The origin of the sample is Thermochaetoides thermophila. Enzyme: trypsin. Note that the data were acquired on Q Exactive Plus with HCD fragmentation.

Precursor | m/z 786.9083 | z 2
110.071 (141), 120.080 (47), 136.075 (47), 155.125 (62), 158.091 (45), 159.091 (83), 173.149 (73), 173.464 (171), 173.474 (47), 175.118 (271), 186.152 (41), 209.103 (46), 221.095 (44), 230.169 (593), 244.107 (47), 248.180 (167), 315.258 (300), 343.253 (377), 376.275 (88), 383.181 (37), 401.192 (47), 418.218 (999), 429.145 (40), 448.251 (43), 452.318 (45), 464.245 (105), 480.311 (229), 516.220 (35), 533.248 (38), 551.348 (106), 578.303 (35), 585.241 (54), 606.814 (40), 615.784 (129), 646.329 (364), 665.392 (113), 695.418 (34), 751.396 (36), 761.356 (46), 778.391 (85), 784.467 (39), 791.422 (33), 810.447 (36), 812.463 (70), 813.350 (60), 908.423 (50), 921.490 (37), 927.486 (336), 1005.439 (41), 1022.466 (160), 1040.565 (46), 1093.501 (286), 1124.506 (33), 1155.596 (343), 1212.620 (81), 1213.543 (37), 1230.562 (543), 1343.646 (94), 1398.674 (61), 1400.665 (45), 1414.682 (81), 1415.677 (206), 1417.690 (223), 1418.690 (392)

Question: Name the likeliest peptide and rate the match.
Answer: {"(+229.16)-IHANFDLDGWR": "99%"}

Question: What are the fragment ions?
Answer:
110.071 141 imm(H)
120.080 47 imm(F)
136.075 47 none
155.125 62 none
158.091 45 y1-17
159.091 83 imm(W)
173.149 73 none
173.464 171 none
173.474 47 none
175.118 271 y1
186.152 41 none
209.103 46 HA internal
221.095 44 none
230.169 593 tag ion
244.107 47 GW internal
248.180 167 none
315.258 300 a1
343.253 377 b1
376.275 88 none
383.181 37 none
401.192 47 y3-17
418.218 999 y3
429.145 40 none
448.251 43 none
452.318 45 a2
464.245 105 b6^2+
480.311 229 b2
516.220 35 y4-17
533.248 38 y4
551.348 106 b3
578.303 35 b8^2+
585.241 54 none
606.814 40 b9^2+
615.784 129 y10^2+
646.329 364 y5
665.392 113 b4
695.418 34 none
751.396 36 none
761.356 46 y6
778.391 85 p-17^2+
784.467 39 a5
791.422 33 none
810.447 36 none
812.463 70 b5
813.350 60 none
908.423 50 y7
921.490 37 none
927.486 336 b6
1005.439 41 y8-17
1022.466 160 y8
1040.565 46 b7
1093.501 286 y9
1124.506 33 none
1155.596 343 b8
1212.620 81 b9
1213.543 37 y10-17
1230.562 543 y10
1343.646 94 none
1398.674 61 none
1400.665 45 none
1414.682 81 none
1415.677 206 none
1417.690 223 none
1418.690 392 none

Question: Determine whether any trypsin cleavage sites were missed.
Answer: Missed cleavages: none.